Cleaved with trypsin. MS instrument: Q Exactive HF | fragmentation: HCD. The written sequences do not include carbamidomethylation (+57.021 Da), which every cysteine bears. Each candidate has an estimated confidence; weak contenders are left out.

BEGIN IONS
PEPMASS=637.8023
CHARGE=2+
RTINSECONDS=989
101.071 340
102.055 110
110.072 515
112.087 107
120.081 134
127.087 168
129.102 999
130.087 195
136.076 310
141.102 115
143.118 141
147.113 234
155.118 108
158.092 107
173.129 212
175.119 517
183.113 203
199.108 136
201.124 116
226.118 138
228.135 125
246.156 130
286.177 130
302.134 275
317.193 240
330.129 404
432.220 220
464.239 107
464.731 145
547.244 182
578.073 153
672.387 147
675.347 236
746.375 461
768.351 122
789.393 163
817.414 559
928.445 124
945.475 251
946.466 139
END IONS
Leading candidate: [Formyl]-SDVQAAKDDAAR
Posterior probability: 90%
Mods: formylation on the N-terminus | Chemical formula: C50H83N17O22 | Precursor mass error: +0.1 ppm | Precursor neutral mass: 1273.590 Da | Order taken from the database: S1-V3
Fragment matches:
817.414: y8
175.119: y1
746.375: y7
330.129: b3
101.071: immonium Q
302.134: a3
945.475: y9
317.193: y3
675.347: y6
432.220: y4
547.244: y5
464.731: y9-NH3^2
246.156: y2
228.135: internal VQ
928.445: y9-NH3
112.087: immonium R-NH3
464.239: y9-H2O^2
158.092: y1-NH3